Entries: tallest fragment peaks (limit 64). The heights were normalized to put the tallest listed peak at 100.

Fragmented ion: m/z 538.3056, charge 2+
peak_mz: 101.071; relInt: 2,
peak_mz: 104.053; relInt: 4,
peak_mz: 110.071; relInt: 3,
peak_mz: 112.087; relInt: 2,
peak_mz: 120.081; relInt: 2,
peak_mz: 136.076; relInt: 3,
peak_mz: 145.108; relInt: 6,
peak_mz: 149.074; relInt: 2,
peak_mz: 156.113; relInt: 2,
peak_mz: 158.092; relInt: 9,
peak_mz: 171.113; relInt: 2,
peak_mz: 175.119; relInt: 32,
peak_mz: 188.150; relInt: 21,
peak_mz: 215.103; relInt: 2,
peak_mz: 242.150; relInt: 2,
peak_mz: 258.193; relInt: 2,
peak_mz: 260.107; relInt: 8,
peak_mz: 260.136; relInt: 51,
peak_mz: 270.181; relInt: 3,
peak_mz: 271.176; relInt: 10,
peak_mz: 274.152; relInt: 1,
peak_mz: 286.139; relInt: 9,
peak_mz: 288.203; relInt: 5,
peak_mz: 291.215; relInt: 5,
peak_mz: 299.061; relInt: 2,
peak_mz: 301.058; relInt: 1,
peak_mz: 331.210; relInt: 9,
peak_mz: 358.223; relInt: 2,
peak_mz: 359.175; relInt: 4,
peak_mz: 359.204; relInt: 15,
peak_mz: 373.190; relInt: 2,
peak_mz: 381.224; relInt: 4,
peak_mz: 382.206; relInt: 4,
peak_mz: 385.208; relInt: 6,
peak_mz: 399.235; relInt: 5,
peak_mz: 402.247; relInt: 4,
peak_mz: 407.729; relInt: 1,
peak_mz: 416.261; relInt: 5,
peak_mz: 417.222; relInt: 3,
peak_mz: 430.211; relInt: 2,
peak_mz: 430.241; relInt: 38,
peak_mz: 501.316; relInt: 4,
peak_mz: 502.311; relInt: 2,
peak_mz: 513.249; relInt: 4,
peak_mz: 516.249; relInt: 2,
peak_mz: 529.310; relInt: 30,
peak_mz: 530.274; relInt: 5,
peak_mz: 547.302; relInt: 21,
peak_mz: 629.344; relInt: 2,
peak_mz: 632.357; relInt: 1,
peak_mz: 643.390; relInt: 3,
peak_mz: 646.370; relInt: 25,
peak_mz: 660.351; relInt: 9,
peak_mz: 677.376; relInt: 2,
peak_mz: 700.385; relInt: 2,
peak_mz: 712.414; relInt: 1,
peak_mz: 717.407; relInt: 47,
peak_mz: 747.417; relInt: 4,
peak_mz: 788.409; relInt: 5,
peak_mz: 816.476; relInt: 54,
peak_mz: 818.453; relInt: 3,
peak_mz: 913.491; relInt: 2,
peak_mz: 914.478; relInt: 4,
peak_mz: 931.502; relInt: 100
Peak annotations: 175.119 y1 +R, 288.203 y2 +L, 416.261 y3 +Q, 547.302 y4 +M, 274.152 y4^2+, 646.370 y5 +V, 717.407 y6 +A, 816.476 y7 +V, 260.136 b1 +[iTRAQ4plex]-D, 359.204 b2 +V, 430.241 b3 +A, 529.310 b4 +V, 660.351 b5 +M, 788.409 b6 +Q, 158.092 y1-NH3, 271.176 y2-NH3, 399.235 y3-NH3, 530.274 y4-NH3, 629.344 y5-NH3, 700.385 y6-NH3, 331.210 a2, 402.247 a3, 501.316 a4, 632.357 a5, 171.113 int(VA), 242.150 int(QL), 260.107 int(MQ), 270.181 int(VAV), 359.175 int(VMQ), 373.190 int(MQL), 430.211 int(AVMQ), 101.071 imm Q, 104.053 imm M, 112.087 imm R-NH3, 145.108 cleaved tag
Interpretation: [iTRAQ4plex]-DVAVMQLR
Chance of being right: 0.99
Not ruled out: none
PTMs: an iTRAQ 4-plex tag on the N-terminus | Calculated mass: 1074.5977 Da | Mass error: -1.0 ppm | Explained intensity: 68% | Backbone bonds with an ion: 7 of 7 | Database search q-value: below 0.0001

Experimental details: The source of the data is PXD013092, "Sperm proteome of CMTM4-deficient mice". This one is from Mus musculus. Recorded for this sample: material: sperm; itraq mix: Cmtm4 knockout and wild type. Digestion: trypsin. Analysis was carried out on Q Exactive.